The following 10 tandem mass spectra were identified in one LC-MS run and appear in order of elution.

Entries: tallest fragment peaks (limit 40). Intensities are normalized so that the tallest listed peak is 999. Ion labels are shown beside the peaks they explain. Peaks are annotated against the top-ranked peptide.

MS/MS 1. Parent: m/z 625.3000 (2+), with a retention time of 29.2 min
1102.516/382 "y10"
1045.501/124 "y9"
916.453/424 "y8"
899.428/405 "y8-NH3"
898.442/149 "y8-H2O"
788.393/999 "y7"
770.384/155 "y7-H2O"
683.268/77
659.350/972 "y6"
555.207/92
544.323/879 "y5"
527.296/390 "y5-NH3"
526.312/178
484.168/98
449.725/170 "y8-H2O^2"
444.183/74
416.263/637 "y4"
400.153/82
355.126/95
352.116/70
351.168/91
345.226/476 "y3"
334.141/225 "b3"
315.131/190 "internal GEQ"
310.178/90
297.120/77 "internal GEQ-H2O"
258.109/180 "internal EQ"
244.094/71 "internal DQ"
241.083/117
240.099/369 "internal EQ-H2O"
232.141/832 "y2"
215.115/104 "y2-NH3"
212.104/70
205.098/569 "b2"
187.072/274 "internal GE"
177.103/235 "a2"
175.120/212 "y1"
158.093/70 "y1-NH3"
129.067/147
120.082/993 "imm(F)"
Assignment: FGEQEDQALGR
Confidence: 90%
Calculated mass: 1248.5735 Da; Residues the ladder does not order: none

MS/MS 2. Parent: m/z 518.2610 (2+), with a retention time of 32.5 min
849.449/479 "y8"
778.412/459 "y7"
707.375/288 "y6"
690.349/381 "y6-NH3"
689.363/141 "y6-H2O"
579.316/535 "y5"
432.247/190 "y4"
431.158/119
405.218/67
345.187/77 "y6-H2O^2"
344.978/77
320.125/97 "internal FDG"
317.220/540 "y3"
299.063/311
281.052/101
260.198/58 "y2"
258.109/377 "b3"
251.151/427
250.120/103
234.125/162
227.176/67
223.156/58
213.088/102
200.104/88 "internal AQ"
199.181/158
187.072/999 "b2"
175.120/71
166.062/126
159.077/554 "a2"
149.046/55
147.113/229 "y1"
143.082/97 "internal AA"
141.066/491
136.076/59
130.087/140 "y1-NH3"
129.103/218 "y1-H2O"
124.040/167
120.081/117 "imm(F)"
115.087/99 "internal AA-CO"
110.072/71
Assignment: GEAAQFDGLK
Confidence: 99%
Calculated mass: 1034.5033 Da; Residues the ladder does not order: G1-E2

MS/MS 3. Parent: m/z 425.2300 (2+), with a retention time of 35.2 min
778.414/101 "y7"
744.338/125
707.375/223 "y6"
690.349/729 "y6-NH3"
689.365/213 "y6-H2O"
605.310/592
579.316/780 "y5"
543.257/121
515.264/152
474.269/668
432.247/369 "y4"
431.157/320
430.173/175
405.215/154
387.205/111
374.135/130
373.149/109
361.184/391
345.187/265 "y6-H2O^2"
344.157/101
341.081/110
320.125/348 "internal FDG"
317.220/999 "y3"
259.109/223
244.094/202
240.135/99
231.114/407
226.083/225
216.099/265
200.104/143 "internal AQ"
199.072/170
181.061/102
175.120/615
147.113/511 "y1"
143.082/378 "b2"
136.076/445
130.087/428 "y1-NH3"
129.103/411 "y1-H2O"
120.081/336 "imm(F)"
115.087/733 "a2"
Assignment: AAQFDGLK
Confidence: 99%
Calculated mass: 848.4392 Da; Residues the ladder does not order: G6-L7

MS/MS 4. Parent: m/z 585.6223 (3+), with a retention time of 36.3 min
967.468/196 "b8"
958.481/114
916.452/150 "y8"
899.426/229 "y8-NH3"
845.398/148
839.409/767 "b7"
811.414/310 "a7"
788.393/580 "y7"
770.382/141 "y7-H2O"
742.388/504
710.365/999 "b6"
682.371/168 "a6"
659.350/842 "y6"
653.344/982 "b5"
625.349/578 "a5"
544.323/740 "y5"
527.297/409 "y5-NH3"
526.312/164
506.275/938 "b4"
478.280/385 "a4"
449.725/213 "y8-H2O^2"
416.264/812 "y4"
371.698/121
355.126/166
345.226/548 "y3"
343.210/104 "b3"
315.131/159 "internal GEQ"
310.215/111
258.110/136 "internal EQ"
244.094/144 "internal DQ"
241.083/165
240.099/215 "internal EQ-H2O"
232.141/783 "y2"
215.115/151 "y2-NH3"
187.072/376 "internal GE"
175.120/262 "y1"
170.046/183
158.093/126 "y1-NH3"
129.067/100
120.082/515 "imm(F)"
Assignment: RVSYFGEQEDQALGR
Confidence: 99%
Calculated mass: 1753.8384 Da; Residues the ladder does not order: R1-S3

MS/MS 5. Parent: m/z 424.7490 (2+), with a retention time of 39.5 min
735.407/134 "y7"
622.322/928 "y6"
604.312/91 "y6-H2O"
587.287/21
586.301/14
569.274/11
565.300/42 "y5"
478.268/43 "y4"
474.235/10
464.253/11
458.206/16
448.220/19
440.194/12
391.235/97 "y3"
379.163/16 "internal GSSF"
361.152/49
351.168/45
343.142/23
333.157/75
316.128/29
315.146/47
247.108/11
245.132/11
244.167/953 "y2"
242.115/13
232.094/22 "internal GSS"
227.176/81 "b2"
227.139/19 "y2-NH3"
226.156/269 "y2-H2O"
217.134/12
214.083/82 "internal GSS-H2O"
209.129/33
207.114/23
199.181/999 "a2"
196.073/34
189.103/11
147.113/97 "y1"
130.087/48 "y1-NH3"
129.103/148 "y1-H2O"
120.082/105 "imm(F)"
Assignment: LIGSSFPK
Confidence: 99%
Calculated mass: 847.4804 Da; Residues the ladder does not order: none

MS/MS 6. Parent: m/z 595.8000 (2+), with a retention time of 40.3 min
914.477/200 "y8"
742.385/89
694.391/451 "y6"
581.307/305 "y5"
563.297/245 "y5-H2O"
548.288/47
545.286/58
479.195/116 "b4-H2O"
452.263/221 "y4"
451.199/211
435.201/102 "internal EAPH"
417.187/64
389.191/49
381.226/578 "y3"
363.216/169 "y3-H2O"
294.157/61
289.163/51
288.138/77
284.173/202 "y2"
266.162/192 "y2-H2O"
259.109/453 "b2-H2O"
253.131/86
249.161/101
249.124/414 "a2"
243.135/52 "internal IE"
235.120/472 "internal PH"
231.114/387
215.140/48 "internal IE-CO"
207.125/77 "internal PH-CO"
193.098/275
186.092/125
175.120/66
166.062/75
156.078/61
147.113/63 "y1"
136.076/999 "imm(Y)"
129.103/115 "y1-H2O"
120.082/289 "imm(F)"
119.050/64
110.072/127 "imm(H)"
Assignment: EFGYIEAPHK
Confidence: 99%
Calculated mass: 1189.5768 Da; Residues the ladder does not order: E1-F2, G3-Y4

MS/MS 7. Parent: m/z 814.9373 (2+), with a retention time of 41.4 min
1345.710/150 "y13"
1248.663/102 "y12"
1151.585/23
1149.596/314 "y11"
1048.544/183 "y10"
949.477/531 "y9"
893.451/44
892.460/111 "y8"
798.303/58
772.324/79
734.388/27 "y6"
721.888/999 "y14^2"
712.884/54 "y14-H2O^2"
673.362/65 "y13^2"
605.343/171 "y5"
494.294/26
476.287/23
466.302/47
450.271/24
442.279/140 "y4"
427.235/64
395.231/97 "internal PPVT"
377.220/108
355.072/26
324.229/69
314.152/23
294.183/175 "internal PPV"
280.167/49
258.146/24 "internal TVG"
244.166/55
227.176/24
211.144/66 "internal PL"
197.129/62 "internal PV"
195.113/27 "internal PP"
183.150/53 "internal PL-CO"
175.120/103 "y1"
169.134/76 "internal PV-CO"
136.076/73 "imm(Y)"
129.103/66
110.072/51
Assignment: VSPPVTVGGTEYPLGR
Confidence: 99%
Calculated mass: 1627.8570 Da; Residues the ladder does not order: V1-S2, G9-T10, P13-G15

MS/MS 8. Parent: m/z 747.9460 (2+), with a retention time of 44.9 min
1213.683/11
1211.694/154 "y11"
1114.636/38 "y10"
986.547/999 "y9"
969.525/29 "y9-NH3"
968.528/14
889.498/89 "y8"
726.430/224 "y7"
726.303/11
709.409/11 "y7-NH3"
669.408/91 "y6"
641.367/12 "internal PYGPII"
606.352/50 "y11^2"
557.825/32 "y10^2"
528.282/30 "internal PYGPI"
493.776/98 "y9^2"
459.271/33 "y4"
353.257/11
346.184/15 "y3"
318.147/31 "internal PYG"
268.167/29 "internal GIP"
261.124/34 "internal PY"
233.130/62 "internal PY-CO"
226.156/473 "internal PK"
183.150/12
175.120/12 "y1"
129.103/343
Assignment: LGIPKPYGPIINGR
Confidence: 99%
Calculated mass: 1493.8718 Da; Residues the ladder does not order: L1-I3, P9-I10, N12-G13

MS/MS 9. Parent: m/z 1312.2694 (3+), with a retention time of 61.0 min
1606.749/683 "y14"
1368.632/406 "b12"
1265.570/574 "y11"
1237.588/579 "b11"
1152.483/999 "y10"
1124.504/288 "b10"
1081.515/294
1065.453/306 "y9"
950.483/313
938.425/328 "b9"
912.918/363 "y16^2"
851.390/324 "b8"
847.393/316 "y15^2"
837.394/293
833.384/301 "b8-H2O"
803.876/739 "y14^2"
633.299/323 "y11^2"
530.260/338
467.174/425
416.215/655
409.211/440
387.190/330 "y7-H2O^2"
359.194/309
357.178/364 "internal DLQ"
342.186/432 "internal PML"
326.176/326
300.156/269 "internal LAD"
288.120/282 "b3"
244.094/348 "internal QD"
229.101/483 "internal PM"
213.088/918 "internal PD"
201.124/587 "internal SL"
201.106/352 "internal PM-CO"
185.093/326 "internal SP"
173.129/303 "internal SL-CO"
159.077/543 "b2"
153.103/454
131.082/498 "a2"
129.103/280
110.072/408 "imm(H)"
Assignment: SAEPDLTHSWLMSLADLQDMSPMLLSC[Carbamidomethyl]NGPDKLFD
Confidence: 90%
Calculated mass: 3933.7933 Da; Residues the ladder does not order: S1-A2, P4-H8, S13-D19, P22-L24, C27-D35

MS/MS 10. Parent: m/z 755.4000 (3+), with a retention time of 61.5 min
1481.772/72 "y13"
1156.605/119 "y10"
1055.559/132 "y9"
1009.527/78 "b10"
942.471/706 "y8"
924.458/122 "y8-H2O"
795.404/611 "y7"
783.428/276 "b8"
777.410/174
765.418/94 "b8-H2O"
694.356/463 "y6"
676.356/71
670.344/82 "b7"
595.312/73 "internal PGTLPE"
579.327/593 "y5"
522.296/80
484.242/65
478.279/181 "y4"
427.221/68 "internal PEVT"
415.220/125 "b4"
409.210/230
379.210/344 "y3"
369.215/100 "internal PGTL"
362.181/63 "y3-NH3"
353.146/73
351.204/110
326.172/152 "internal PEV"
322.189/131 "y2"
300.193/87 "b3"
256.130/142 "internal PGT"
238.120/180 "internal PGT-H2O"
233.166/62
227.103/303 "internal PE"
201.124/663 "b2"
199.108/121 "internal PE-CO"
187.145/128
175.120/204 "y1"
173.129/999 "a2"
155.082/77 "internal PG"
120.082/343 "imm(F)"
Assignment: SLVDPGTLPEVTLFTDTVGFR
Confidence: 99%
Calculated mass: 2263.1736 Da; Residues the ladder does not order: S1-L2, P5-T7, P9-E10

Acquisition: Material from Homo sapiens was analysed. MS2 fragmentation method: HCD.